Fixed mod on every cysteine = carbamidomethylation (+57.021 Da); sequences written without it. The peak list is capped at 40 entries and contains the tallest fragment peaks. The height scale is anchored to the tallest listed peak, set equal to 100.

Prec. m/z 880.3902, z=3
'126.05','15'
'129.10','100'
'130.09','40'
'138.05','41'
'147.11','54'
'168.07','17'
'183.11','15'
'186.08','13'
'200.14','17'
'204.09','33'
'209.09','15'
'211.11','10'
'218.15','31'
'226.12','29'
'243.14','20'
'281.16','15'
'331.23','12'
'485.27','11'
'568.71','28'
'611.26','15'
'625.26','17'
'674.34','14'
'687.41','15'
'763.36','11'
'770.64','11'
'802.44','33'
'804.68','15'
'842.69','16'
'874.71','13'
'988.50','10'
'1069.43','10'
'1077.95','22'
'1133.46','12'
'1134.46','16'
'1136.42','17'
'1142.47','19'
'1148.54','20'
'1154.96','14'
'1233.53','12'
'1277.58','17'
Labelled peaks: 129.10 is y(1)-H2O; 130.09 is y(1)-NH3; 147.11 is y(1); 200.14 is a(2); 211.11 is b(2)-NH3; 218.15 is y(2); 243.14 is int NK; 331.23 is y(3); 485.27 is b(4); 568.71 is b(9) 2+; 625.26 is b(10) 2+; 687.41 is y(6); 802.44 is y(7); 804.68 is y(20) 3+; 842.69 is y(21) 3+; 874.71 is precursor-NH3 3+; 988.50 is y(9); 1069.43 is y(18)-NH3 2+; 1077.95 is y(18) 2+; 1133.46 is y(19)-H2O 2+; 1136.42 is b(9); 1142.47 is y(19) 2+; 1148.54 is y(10); 1154.96 is b(19) 2+; 1277.58 is y(11)
Call: INKECCHGDLLECADDRAELAK + a sodium ion in place of a proton (+21.982 Da) (site open)
Estimated confidence: good
Source protein: Albumin (Alb, P02770) | Neutral mass: 2638.149 Da

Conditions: The sample material stems from Rattus norvegicus. The sample: method: nanoLC-MS/MS, data-dependent acquisition, label-free. The peptides come from proteins digested with trypsin.